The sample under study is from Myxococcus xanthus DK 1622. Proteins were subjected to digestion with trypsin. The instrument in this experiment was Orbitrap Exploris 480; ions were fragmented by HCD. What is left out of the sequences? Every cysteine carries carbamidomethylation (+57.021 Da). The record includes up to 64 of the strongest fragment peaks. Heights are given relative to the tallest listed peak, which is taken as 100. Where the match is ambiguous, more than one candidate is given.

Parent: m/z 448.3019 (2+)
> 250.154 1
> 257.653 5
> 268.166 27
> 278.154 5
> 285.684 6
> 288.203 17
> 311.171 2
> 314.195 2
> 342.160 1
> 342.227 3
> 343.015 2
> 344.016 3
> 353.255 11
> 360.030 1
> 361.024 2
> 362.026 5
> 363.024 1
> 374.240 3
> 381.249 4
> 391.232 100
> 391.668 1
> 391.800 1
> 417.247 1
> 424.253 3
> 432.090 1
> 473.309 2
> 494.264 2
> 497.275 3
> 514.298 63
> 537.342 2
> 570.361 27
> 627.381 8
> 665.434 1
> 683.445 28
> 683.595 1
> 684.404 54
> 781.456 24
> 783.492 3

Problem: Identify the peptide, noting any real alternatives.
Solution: LVLPVGGIK - very strong, 99%

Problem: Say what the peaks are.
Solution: 374.240 (y4), 473.309 (y5 +V), 570.361 (y6 +P), 285.684 (y6++), 683.445 (y7 +L), 342.227 (y7++)

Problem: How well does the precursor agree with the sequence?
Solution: Error -1.1 ppm vs. calculated m/z 448.3024.

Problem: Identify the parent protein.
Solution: Lon protease 2 (lon2, P36774), residues 735 to 743 (shared; other genes: 1).

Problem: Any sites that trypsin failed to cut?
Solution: Zero.